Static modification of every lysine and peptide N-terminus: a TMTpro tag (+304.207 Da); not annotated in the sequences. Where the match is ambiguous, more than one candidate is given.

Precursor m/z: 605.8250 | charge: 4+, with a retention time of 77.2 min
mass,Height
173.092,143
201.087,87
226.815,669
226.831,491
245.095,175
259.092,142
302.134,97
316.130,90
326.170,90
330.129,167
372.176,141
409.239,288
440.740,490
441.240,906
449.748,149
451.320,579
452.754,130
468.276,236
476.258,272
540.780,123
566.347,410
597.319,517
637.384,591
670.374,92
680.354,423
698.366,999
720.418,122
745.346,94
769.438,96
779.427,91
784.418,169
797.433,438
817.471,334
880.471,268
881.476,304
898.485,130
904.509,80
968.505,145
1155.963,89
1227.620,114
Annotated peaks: y1 451.320, y2 566.347, y3 637.384, y4 784.418, y5 881.476, y5++ 441.240, y6 968.505, b1 468.276, b2 597.319, b3 698.366, b4 797.433, b5 898.485, y4-CH4SO 720.418, y5-CH4SO 817.471, y5-CH4SO++ 409.239, y6-CH4SO 904.509, b3-H2O 680.354, b4-H2O 779.427, b5-H2O 880.471, a3 670.374, a4 769.438, int. TA 173.092, int. PM[+15.9949] 245.095, int. PM[+15.9949]A 316.130
Proposed sequence: YETVTAQELLSPM[+15.9949]ADK (prob. 99%)
Mods: oxidation on M13
Elemental formula: C94[13C]14H176N20[15N]4O35S
Calculated mass: 2419.2802 Da
Share of listed intensity explained: 70%
Bond coverage: 11 of 15
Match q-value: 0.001

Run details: Proteolysis: trypsin. Data were collected on Orbitrap Fusion Lumos.